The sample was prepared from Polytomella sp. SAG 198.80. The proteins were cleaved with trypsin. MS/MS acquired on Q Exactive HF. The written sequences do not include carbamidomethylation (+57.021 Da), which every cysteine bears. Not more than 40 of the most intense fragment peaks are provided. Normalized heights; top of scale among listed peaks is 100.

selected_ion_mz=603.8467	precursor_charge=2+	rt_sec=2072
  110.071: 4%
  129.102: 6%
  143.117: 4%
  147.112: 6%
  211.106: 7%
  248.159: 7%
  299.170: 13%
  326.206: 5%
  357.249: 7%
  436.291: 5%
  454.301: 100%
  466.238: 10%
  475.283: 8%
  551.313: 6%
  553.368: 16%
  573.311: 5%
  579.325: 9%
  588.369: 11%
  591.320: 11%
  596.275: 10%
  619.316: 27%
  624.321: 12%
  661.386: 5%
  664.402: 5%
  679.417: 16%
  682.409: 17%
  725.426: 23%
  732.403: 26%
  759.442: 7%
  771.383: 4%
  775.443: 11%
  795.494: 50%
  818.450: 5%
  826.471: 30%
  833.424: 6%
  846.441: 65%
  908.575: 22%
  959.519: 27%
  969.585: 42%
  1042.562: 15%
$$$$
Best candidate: IN(-nh3)GLTHLNITK
Probability: 0.70
Other candidates: something unlisted (prob. 0.30)
Neutral mass: 1205.679 Da
Peaks accounted for: 147.112 -> y1+, 248.159 -> y2+, 475.283 -> y4+, 588.369 -> y5+, 725.426 -> y6+, 826.471 -> y7+, 211.106 -> b2+, 619.316 -> b6+, 732.403 -> b7+, 846.441 -> b8+, 959.519 -> b9+, 129.102 -> y1-H2O+, 1042.562 -> b10-H2O+, 591.320 -> a6+, 818.450 -> a8+, 466.238 -> int THLN, 110.071 -> imm(H)